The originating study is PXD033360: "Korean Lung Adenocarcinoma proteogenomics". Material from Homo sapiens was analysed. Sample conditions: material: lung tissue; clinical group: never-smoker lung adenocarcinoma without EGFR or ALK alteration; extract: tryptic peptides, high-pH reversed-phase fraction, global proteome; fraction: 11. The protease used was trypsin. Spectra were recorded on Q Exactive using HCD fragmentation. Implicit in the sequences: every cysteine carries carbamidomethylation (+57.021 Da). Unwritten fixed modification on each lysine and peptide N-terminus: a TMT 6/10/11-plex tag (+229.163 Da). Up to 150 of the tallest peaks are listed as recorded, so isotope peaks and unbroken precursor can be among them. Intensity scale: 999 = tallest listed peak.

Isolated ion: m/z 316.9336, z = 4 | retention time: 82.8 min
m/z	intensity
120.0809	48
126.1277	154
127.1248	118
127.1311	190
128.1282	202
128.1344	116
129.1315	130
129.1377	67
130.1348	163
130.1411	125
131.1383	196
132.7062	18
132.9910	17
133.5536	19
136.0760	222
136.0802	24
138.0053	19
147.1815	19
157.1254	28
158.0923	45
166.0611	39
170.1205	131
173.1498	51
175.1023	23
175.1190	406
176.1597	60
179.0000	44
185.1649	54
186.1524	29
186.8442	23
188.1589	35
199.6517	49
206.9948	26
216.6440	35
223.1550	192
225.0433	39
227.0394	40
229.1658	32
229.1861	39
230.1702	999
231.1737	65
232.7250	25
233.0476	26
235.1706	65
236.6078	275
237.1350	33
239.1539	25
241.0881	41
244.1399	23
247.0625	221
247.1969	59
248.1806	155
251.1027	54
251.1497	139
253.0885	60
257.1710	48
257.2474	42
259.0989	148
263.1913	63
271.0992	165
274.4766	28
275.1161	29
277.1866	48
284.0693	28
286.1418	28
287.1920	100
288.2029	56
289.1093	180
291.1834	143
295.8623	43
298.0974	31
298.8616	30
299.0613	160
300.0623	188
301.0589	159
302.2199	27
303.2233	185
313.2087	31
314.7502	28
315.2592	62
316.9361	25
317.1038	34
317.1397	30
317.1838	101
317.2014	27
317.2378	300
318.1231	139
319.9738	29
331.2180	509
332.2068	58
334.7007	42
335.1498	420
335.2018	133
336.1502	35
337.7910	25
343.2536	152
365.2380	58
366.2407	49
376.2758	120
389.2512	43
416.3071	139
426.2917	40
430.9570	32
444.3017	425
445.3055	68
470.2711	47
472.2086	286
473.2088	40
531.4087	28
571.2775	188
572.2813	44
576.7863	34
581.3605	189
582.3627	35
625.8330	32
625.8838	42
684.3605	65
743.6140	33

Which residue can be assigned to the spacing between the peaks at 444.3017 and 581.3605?
The residue mass of histidine (H) is 137.0589, which matches the gap of 137.0588.

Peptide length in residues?
It contains 8 residues.

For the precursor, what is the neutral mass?
In daltons, 1263.705, from (m/z − 1.00728) × 4.

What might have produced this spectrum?
TLHLVHCR
Estimated confidence: secure, 99%
Other possibilities: none

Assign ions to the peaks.
  126.1277 reporter
  127.1248 reporter
  127.1311 reporter
  128.1282 reporter
  128.1344 reporter
  129.1315 reporter
  129.1377 reporter
  130.1348 reporter
  130.1411 reporter
  131.1383 reporter
  158.0923 y1-17
  175.1190 y1
  230.1702 whole tag
  231.1737 whole tag isotope
  236.6078 y3^2
  274.4766 y6^3
  286.1418 y4^2
  291.1834 b3^2
  303.2233 a1
  316.9361 parent^4
  317.1397 y2-18
  331.2180 b1
  335.1498 y2
  336.1502 y2 isotope
  416.3071 a2
  426.2917 b2-18
  444.3017 b2
  445.3055 b2 isotope
  472.2086 y3
  473.2088 y3 isotope
  571.2775 y4
  572.2813 y4 isotope
  581.3605 b3
  582.3627 b3 isotope
  684.3605 y5